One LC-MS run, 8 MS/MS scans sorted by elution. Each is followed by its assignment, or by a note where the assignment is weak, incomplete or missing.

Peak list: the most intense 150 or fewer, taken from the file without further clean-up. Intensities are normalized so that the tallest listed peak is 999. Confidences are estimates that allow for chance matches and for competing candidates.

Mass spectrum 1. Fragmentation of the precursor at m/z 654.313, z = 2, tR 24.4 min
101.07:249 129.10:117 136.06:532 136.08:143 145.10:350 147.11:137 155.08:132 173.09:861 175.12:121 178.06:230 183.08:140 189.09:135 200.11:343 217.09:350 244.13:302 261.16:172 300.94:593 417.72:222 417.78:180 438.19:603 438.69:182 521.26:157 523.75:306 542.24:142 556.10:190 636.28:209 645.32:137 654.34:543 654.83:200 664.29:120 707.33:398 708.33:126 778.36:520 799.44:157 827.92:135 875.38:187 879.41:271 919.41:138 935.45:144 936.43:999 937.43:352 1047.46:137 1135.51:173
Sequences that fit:
1) TAAQGTAAN[+0.9840]NTMR [95%]
Fragment assignments: 936.43 (y9) | 173.09 (b2) | 778.36 (y7) | 707.33 (y6) | 145.10 (a2) | 200.11 (internal AQ) | 523.75 (y10-H2O++) | 244.13 (b3) | 879.41 (y8) | 101.07 (imm Q) | 636.28 (y5) | 521.26 (y4) | 919.41 (y9-NH3) | 645.32 (precursor-H2O++) | 1047.46 (y10-NH3) | 155.08 (b2-H2O) | 708.33 (y6 13C) | 175.12 (y1)

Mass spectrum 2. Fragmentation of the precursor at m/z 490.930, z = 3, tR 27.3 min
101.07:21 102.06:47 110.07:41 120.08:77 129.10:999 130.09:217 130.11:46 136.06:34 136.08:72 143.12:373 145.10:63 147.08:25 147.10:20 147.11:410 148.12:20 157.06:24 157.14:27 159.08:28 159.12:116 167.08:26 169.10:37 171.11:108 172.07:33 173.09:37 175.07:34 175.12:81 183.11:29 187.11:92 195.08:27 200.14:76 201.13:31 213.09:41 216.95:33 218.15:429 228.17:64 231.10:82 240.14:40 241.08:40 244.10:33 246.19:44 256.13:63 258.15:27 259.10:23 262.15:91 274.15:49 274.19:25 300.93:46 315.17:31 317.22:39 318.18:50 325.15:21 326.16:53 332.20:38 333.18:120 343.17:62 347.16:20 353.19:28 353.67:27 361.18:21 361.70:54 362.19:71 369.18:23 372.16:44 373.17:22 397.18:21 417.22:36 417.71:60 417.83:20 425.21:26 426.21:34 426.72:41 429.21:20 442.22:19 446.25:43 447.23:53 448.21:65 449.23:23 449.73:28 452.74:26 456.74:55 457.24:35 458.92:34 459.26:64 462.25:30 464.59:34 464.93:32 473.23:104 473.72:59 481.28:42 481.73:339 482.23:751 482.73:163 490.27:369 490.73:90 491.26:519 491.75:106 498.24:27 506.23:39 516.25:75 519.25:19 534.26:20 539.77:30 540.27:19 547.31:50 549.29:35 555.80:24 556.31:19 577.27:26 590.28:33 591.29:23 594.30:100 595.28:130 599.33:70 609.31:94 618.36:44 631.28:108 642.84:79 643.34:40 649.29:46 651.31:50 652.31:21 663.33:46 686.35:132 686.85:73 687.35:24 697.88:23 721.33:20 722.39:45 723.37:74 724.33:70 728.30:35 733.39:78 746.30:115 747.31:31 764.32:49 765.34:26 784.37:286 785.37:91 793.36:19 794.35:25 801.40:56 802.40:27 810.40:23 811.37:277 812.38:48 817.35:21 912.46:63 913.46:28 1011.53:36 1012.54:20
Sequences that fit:
1) VSSSVVKPN[-17.0265]NEATR [20%]
2) VSSSVVKPNN[-17.0265]EATR [20%]
3) another sequence or form [60%]
The site of the modification is ambiguous.
Fragment assignments, taking the likeliest candidate: 784.37 (y7) | 686.35 (y13++) | 333.18 (a4) | 159.12 (a2) | 187.11 (b2) | 785.37 (y7 13C) | 175.12 (y1) | 642.84 (y12++) | 686.85 (y13++ 13C) | 599.33 (y11++) | 912.46 (y8) | 256.13 (b3-H2O) | 343.17 (b4-H2O) | 456.74 (y8++) | 274.15 (b3) | 102.06 (imm E) | 643.34 (y12++ 13C) | 169.10 (b2-H2O) | 1011.53 (y9) | 457.24 (y8++ 13C) | 913.46 (y8 13C) | 687.35 (y13++ 13C2) | 555.80 (y10++) | 361.18 (b4) | 1012.54 (y9 13C) | 556.31 (y10++ 13C)

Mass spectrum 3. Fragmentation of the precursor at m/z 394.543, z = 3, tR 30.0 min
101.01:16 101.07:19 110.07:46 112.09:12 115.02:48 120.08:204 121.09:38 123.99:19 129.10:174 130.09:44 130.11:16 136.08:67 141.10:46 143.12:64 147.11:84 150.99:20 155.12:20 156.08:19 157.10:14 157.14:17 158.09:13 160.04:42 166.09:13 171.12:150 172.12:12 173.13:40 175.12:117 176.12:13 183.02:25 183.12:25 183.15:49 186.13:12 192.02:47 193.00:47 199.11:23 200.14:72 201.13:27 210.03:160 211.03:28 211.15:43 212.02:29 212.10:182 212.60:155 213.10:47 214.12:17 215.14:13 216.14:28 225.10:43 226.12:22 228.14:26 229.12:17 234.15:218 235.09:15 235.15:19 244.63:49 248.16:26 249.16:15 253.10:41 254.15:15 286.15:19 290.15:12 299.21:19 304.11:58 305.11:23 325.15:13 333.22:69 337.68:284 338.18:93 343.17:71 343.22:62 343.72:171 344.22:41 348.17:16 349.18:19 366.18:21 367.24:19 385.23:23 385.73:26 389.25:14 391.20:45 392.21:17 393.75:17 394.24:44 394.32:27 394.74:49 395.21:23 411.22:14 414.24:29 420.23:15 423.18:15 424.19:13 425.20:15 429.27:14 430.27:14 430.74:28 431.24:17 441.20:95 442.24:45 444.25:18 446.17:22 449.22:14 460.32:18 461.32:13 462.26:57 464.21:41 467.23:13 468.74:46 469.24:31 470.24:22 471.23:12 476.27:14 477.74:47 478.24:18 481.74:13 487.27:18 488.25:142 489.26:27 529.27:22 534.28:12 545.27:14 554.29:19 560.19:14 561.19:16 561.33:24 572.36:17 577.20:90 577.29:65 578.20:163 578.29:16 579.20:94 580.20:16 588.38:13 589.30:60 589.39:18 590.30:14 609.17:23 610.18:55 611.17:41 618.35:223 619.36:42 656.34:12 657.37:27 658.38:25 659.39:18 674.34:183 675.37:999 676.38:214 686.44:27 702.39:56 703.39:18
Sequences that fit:
1) NIN[+0.9840]HITPTDR [55%]
2) another sequence or form [45%]
Fragment assignments: 488.25 (y4) | 175.12 (y1) | 200.14 (a2) | 343.17 (b3) | 702.39 (y6) | 244.63 (y4++) | 477.74 (y8++) | 110.07 (imm H) | 468.74 (y8-H2O++) | 391.20 (y3) | 469.24 (y8-H2O++ 13C) | 489.26 (y4 13C) | 228.14 (b2) | 470.24 (y4-H2O) | 286.15 (y5-H2O++) | 478.24 (y8++ 13C) | 703.39 (y6 13C) | 420.23 (y7++) | 411.22 (y7-H2O++) | 325.15 (b3-H2O) | 176.12 (y1 13C) | 158.09 (y1-NH3) | 290.15 (y2) | 534.28 (y9++) | 112.09 (imm R-NH3)

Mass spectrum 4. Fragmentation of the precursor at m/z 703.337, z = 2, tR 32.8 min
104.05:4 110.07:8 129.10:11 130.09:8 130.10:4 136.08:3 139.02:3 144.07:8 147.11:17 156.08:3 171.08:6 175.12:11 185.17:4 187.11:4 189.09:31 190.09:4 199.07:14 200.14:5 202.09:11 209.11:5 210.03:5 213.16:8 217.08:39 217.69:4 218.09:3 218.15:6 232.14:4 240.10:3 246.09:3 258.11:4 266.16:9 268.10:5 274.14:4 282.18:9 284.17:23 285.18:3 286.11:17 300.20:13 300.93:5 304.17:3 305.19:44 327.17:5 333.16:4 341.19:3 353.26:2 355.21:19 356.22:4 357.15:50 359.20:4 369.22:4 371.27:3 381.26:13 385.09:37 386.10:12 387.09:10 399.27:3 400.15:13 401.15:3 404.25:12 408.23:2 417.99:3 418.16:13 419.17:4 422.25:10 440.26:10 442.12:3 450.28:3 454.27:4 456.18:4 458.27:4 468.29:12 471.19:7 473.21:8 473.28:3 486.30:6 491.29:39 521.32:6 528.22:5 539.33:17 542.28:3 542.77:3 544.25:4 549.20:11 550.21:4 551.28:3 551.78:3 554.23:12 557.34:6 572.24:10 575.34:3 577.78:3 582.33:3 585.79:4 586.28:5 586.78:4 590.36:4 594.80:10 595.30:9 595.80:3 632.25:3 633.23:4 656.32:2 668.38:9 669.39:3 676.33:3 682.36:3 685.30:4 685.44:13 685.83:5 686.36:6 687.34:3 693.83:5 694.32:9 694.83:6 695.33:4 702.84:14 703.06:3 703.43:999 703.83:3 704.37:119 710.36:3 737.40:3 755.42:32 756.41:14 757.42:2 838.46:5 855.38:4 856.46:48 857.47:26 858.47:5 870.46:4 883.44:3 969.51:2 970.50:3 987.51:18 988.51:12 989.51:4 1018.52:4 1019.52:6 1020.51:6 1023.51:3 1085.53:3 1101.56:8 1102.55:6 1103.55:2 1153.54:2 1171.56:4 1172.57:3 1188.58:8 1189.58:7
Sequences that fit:
1) DTANM[+15.9949]TSEALAHK via the M+1 peak [99%]
Fragment assignments: 856.46 (y8) | 217.08 (b2) | 755.42 (y7) | 189.09 (a2) | 857.47 (y8 13C) | 284.17 (y2) | 355.21 (y3) | 539.33 (y5) | 147.11 (y1) | 756.41 (y7 13C) | 199.07 (b2-H2O) | 468.29 (y4) | 549.20 (b5) | 129.10 (y1-H2O) | 594.80 (y11++) | 668.38 (y6) | 694.32 (precursor-NH3++) | 595.30 (y11++ 13C) | 266.16 (y2-H2O) | 1188.58 (y11) | 130.09 (y1-NH3) | 110.07 (imm H) | 1189.58 (y11 13C) | 838.46 (y8-H2O) | 693.83 (precursor-H2O++) | 858.47 (y8 13C2) | 586.28 (y11-NH3++) | 550.21 (b5 13C) | 585.79 (y11-H2O++) | 356.22 (y3 13C) | 104.05 (imm M) | 190.09 (a2 13C) | 1171.56 (y11-NH3) | 633.23 (b6-NH3) | 586.78 (y11-NH3++ 13C) | 595.80 (y11++ 13C2) | 1172.57 (y11-NH3 13C) | 737.40 (y7-H2O) | 632.25 (b6-H2O) | 669.39 (y6 13C) | 285.18 (y2 13C) | 218.09 (b2 13C) | 757.42 (y7 13C2)

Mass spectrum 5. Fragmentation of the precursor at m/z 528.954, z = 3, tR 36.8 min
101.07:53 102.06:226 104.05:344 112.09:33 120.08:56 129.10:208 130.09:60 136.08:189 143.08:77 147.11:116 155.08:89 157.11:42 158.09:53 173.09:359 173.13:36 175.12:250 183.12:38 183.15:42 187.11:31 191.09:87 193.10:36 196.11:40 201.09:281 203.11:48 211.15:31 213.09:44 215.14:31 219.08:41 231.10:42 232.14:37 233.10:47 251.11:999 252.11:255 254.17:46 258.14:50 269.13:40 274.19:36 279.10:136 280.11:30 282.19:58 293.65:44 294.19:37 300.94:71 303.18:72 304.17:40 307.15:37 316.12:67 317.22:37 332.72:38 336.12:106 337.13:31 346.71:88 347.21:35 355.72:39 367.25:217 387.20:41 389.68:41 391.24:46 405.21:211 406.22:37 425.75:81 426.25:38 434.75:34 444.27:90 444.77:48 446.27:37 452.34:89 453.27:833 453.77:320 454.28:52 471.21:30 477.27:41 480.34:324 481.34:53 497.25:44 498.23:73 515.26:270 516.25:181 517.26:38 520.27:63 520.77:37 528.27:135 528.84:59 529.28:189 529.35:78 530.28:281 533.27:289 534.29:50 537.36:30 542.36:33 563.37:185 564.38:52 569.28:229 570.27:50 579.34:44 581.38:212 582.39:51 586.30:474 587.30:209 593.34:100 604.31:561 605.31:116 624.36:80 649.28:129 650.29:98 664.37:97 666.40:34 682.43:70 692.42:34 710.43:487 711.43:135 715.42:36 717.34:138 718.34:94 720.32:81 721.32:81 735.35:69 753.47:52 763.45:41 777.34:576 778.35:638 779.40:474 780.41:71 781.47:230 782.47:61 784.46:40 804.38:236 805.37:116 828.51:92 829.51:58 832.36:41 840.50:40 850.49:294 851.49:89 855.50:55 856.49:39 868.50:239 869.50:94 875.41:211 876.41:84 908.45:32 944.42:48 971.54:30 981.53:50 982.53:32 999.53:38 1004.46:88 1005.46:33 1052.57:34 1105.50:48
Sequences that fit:
1) RPIITEASMAQT[-18.0106]ER [60%]
2) RPIITEASMAQTE[-18.0106]R [15%]
3) RPIITEAS[-18.0106]MAQTER [5%]
4) another sequence or form [20%]
The site of the modification is ambiguous.
Fragment assignments, taking the likeliest candidate: 710.43 (b6) | 586.30 (y5) | 104.05 (imm M) | 480.34 (b4) | 850.49 (b8-H2O) | 515.26 (y4) | 175.12 (y1) | 868.50 (b8) | 804.38 (y7) | 781.47 (b7) | 569.28 (y5-NH3) | 102.06 (imm E) | 367.25 (b3) | 581.38 (b5) | 875.41 (y8) | 563.37 (b5-H2O) | 717.34 (y6) | 711.43 (b6 13C) | 718.34 (y6 13C) | 869.50 (b8 13C) | 851.49 (b8-H2O 13C) | 452.34 (a4) | 346.71 (b6-H2O++) | 1004.46 (y9) | 876.41 (y8 13C) | 425.75 (b8-H2O++) | 498.23 (y4-NH3) | 682.43 (a6) | 782.47 (b7 13C) | 282.19 (b5-H2O++) | 158.09 (y1-NH3) | 481.34 (b4 13C) | 101.07 (imm Q) | 564.38 (b5-H2O 13C) | 753.47 (a7) | 582.39 (b5 13C) | 981.53 (b9-H2O) | 258.14 (y4++) | 1105.50 (y10) | 254.17 (b2) | 391.24 (b7++) | 497.25 (y4-H2O) | 293.65 (y5++) | 157.11 (y1-H2O) | 387.20 (y3) | 763.45 (b7-H2O) | 840.50 (a8) | 304.17 (y2) | 355.72 (b6++) | 426.25 (b8-H2O++ 13C) | 999.53 (b9) | 347.21 (b6-H2O++ 13C) | 1052.57 (b10-H2O) | 434.75 (b8++) | 692.42 (b6-H2O) | 1005.46 (y9 13C) | 112.09 (imm R-NH3) | 982.53 (b9-H2O 13C) | 971.54 (a9)

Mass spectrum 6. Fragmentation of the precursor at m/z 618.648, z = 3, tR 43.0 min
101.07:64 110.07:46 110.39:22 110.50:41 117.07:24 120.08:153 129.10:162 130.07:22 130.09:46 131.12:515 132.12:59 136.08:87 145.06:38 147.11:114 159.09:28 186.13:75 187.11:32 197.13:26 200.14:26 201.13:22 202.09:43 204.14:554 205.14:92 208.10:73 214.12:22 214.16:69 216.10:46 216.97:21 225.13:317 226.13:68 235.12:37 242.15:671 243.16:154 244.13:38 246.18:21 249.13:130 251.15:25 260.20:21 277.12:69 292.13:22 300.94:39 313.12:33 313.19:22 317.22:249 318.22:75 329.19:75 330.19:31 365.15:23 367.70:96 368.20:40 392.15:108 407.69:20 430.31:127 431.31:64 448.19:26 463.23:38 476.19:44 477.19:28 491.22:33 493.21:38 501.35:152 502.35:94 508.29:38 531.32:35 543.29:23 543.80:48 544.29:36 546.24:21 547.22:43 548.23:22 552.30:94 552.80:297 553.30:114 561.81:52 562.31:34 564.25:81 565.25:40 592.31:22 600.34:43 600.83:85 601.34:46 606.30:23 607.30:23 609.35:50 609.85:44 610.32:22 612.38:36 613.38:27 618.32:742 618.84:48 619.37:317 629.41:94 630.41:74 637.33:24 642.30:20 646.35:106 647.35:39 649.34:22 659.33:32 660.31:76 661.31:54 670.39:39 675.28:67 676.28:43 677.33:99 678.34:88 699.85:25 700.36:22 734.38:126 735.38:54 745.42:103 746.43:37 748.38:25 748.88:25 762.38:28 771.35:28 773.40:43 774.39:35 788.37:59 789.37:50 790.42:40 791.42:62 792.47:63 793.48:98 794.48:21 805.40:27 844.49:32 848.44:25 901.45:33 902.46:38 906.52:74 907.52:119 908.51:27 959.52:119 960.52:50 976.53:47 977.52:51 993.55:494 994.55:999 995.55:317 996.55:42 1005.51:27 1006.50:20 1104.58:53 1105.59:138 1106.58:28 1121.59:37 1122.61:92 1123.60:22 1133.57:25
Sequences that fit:
1) SGVNPHLWNNPETM[+15.9949]IK via the M+1 peak [85%]
2) another sequence or form [15%]
Fragment assignments: 129.10 (y1-H2O) | 734.38 (y6) | 147.11 (y1) | 367.70 (y6++) | 735.38 (y6 13C) | 130.09 (y1-NH3) | 110.07 (imm H) | 773.40 (y13-CH4SO++) | 368.20 (y6++ 13C) | 244.13 (b3) | 508.29 (y4) | 145.06 (b2) | 159.09 (imm W) | 805.40 (y13++) | 699.85 (y11++) | 748.88 (y12++ 13C) | 748.38 (y12++) | 117.07 (a2) | 637.33 (y5) | 700.36 (y11++ 13C) | 260.20 (y2)

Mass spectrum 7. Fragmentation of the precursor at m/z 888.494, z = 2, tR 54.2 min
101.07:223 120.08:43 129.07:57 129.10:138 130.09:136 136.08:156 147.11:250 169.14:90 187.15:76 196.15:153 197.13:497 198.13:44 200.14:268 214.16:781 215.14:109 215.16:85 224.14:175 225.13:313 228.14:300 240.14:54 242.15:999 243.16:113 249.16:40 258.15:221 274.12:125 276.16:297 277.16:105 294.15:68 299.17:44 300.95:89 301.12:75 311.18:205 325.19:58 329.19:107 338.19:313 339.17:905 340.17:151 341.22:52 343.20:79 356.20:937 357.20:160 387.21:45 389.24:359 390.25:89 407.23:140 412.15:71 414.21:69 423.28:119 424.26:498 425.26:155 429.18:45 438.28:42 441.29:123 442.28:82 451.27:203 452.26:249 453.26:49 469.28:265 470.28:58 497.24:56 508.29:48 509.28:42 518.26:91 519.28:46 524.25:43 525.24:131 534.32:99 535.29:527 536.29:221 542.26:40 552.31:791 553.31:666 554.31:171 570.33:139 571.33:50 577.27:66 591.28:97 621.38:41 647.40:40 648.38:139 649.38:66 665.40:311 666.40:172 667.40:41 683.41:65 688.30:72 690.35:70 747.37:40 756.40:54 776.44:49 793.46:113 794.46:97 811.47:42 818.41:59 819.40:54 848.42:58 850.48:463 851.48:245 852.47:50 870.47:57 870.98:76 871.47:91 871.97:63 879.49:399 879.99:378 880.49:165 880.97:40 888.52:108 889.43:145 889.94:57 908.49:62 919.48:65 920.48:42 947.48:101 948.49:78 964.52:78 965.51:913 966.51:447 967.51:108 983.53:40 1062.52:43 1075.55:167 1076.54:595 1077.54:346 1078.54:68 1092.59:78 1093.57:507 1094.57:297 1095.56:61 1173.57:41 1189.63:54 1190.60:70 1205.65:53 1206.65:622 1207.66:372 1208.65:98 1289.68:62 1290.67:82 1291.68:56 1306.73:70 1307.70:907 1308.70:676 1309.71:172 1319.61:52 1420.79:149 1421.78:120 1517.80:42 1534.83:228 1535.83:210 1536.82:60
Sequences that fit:
1) QLNITLQN[+0.9840]GQIYLEK [99%]
Fragment assignments: 242.15 (b2) | 356.20 (b3) | 965.51 (y8) | 1307.70 (y11) | 339.17 (b3-NH3) | 552.31 (y4) | 214.16 (a2) | 1308.70 (y11 13C) | 553.31 (b5-NH3) | 1206.65 (y10) | 1076.54 (y9-NH3) | 1093.57 (y9) | 197.13 (internal IT-H2O) | 850.48 (y7) | 966.51 (y8 13C) | 879.49 (precursor-H2O++) | 879.99 (precursor-H2O++ 13C) | 1207.66 (y10 13C) | 389.24 (y3) | 1077.54 (y9-NH3 13C) | 225.13 (b2-NH3) | 338.19 (b3-H2O) | 665.40 (y5) | 228.14 (internal LN) | 1094.57 (y9 13C) | 276.16 (y2) | 200.14 (internal LN-CO) | 469.28 (b4) | 147.11 (y1) | 452.26 (b4-NH3) | 851.48 (y7 13C) | 1534.83 (y13) | 101.07 (a1) | 258.15 (y2-H2O) | 1535.83 (y13 13C) | 311.18 (internal NIT-H2O) | 451.27 (b4-H2O) | 224.14 (b2-H2O) | 1309.71 (y11 13C2) | 666.40 (y5 13C) | 554.31 (b5-NH3 13C) | 1075.55 (y9-H2O) | 880.49 (precursor-H2O++ 13C2) | 357.20 (b3 13C) | 136.08 (imm Y) | 340.17 (b3-NH3 13C) | 1420.79 (y12) | 570.33 (b5) | 129.10 (y1-H2O) | 130.09 (y1-NH3) | 441.29 (a4) | 793.46 (y6) | 243.16 (b2 13C) | 215.14 (internal IT) | 967.51 (y8 13C2) | 329.19 (internal NIT) | 277.16 (internal IY) | 1208.65 (y10 13C2) | 794.46 (y6 13C) | 390.25 (internal IYL) | 215.16 (a2 13C) | 1290.67 (y11-NH3) | 343.20 (internal TLQ) | 187.15 (internal IT-CO) | 301.12 (internal QN[+0.9840]G) | 414.21 (internal LQN[+0.9840]G) | 1078.54 (y9-NH3 13C2) | 683.41 (b6) | 908.49 (b8-H2O) | 1289.68 (y11-H2O) | 1095.56 (y9 13C2) | 1536.82 (y13 13C2) | 325.19 (internal TLQ-H2O) | 470.28 (b4 13C) | 1291.68 (y11-NH3 13C) | 1189.63 (y10-NH3) | 341.22 (internal LNI) | 571.33 (b5 13C) | 776.44 (y6-NH3) | 453.26 (b4-NH3 13C) | 429.18 (internal QN[+0.9840]GQ) | 198.13 (internal IT-H2O 13C) | 299.17 (internal GQI) | 811.47 (b7) | 1517.80 (y13-NH3) | 249.16 (internal IY-CO) | 983.53 (b9)

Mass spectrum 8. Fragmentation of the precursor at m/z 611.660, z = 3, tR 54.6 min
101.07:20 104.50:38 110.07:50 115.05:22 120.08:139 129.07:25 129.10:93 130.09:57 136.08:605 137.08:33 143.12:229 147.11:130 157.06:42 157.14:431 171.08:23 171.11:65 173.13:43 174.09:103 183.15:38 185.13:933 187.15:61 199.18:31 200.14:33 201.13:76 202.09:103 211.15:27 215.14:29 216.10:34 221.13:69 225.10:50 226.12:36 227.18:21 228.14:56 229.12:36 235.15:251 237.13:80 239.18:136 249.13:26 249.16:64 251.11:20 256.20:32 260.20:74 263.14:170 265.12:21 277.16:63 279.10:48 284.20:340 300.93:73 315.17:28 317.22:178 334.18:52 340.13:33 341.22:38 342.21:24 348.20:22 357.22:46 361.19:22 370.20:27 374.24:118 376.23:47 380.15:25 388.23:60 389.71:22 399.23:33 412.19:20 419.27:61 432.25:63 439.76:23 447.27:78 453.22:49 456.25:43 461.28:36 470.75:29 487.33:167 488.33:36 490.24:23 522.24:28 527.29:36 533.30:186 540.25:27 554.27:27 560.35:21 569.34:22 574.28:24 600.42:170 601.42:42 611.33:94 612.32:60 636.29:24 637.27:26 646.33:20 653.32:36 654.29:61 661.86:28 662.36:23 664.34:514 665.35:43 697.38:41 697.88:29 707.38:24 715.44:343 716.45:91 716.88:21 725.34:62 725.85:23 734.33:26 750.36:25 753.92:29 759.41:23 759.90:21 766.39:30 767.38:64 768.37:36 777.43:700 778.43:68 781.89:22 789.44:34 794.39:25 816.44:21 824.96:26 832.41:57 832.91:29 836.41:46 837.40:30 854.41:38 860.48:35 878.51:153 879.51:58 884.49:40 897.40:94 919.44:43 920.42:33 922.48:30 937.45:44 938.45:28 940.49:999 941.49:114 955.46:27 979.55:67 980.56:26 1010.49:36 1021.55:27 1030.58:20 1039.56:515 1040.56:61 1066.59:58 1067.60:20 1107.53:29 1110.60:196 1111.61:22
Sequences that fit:
1) NSLSHN[+0.9840]LSTYDLLNIK [80%]
2) N[+0.9840]SLSHNLSTYDLLNIK [10%]
The site of the modification is ambiguous.
Fragment assignments, taking the likeliest candidate: 136.08 (imm Y) | 715.44 (y6) | 600.42 (y5) | 487.33 (y4) | 878.51 (y7) | 147.11 (y1) | 374.24 (y3) | 202.09 (b2) | 174.09 (a2) | 129.10 (y1-H2O) | 716.45 (y6 13C) | 260.20 (y2) | 979.55 (y8) | 767.38 (b7) | 654.29 (b6) | 879.51 (y7 13C) | 1066.59 (y9) | 130.09 (y1-NH3) | 110.07 (imm H) | 453.22 (internal LSHN[+0.9840]) | 357.22 (y3-NH3) | 836.41 (b8-H2O) | 937.45 (b9-H2O) | 456.25 (internal DLLN) | 601.42 (y5 13C) | 341.22 (internal LLN) | 854.41 (b8) | 488.33 (y4 13C) | 340.13 (internal SHN[+0.9840]) | 137.08 (imm Y 13C) | 938.45 (b9-H2O 13C) | 315.17 (b3) | 522.24 (b5-NH3) | 955.46 (b9) | 637.27 (b6-NH3) | 980.56 (y8 13C) | 380.15 (internal TYD) | 750.36 (b7-NH3) | 342.21 (internal DLL) | 707.38 (y12-H2O++) | 439.76 (y7++) | 759.90 (y13++) | 1067.60 (y9 13C)

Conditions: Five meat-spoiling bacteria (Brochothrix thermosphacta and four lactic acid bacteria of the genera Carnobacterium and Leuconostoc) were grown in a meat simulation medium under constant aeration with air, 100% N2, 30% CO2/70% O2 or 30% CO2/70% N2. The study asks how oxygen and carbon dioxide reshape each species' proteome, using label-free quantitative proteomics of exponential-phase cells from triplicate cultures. Experimental condition: material: bacterial cells; medium: meat simulation medium; time: exponential growth phase. Protease: trypsin. Acquisition: HCD on Q Exactive HF-X.